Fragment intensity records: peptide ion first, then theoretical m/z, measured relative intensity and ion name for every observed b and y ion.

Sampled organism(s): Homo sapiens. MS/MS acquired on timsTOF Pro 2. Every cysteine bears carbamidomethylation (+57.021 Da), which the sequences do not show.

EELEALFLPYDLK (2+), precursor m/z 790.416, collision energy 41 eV
259.092 11 b2
372.177 20 b3
375.224 16 y3
501.219 26 b4
538.287 18 y4
572.256 18 b5
635.340 100 y5
685.340 16 b6
748.424 31 y6
832.409 6 b7
895.492 52 y7
945.493 7 b8
1008.576 25 y8
1079.614 30 y9
1208.656 8 y10
1321.740 9 y11

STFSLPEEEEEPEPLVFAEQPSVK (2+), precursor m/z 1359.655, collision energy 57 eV
423.187 38 b4
430.266 100 y4
558.325 71 y5
905.473 60 y8
1214.678 39 y11
1440.773 56 y13

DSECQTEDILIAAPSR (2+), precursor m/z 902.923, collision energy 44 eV
332.109 76 b3
359.204 58 y3
430.241 99 y4
492.139 49 b4
501.278 88 y5
614.362 100 y6
620.198 68 b5
721.246 94 b6
727.446 60 y7
840.530 87 y8
955.557 7 y9
965.315 18 b8
1078.399 65 b9
1084.600 74 y10
1185.647 42 y11
1191.483 42 b10
1313.706 32 y12
1375.605 62 b12

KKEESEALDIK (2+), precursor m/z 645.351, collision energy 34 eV
260.197 66 y2
375.224 56 y3
386.240 45 b3
488.308 100 y4
602.314 77 b5
688.388 91 y6
731.357 69 b6
775.420 31 y7
802.394 82 b7
904.462 64 y8
915.478 57 b8
1030.505 41 b9
1033.505 34 y9

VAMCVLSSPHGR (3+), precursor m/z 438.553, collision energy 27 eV
466.252 75 y4
640.316 100 y6
753.400 82 y7
852.469 62 y8
1012.499 50 y9

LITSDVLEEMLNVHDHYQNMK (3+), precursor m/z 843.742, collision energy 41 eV
328.223 80 b3
415.255 35 b4
530.282 56 b5
629.350 53 b6
643.291 44 y10++
683.318 37 y5
699.833 83 y11++
742.435 4 b7
765.353 62 y12++
820.377 54 y6
829.874 41 y13++
894.396 100 y14++
935.404 30 y7
950.938 52 y15++
1000.472 73 y16++
1057.985 47 y17++
1072.463 38 y8
1101.501 43 y18++
1131.560 41 b10
1152.025 70 y19++
1208.567 13 y20++
1285.574 29 y10

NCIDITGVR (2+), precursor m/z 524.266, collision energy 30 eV
275.081 7 b2
331.209 21 y3
388.165 11 b3
432.257 45 y4
503.192 9 b4
545.341 28 y5
616.276 5 b5
660.367 100 y6
717.324 8 b6
773.452 74 y7
933.482 8 y8

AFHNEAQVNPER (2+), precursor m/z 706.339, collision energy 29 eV
356.172 92 b3
470.215 37 b4
515.257 61 y4
670.294 80 b6
742.384 100 y6
798.353 56 b7
813.421 93 y7
942.464 62 y8
1011.464 58 b9
1056.507 73 y9
1193.566 51 y10
1237.560 17 b11

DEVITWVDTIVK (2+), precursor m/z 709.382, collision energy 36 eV
245.077 61 b2
344.145 62 b3
359.265 60 y3
457.229 28 b4
460.313 28 y4
558.277 52 b5
575.340 35 y5
674.408 19 y6
860.488 100 y7
961.535 81 y8
1074.619 66 y9
1173.688 29 y10